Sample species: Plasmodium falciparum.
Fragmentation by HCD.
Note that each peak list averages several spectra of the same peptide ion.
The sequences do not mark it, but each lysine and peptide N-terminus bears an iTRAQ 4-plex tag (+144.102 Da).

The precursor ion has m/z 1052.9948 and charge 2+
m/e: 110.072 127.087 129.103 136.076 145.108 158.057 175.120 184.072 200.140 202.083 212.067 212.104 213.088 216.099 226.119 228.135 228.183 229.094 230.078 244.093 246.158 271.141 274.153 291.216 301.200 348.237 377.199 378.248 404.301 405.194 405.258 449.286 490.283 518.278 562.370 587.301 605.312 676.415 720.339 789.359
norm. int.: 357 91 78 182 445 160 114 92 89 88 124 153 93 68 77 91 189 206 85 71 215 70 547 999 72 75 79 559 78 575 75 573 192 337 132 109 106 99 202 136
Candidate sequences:
1. EMLSDS(ph)LNNSNNIASK (prob. 0.70)
2. EMLSDSLNNS(ph)NNIASK (prob. 0.25)
Matched peaks (first sequence): 291.22 y1+; 378.25 y2+; 449.29 y3+; 562.37 y4+; 676.42 y5+; 274.15 b1+; 405.19 b2+; 518.28 b3+; 605.31 b4+; 720.34 b5+; 587.30 b4-H2O+; 789.36 b6-H3PO4+; 246.16 a1+; 377.20 a2+; 490.28 a3+; 184.07 internal-NS-H2O; 200.14 internal-LN-CO; 202.08 internal-NS; 228.14 internal-LN; 229.09 internal-NN; 145.11 tag ion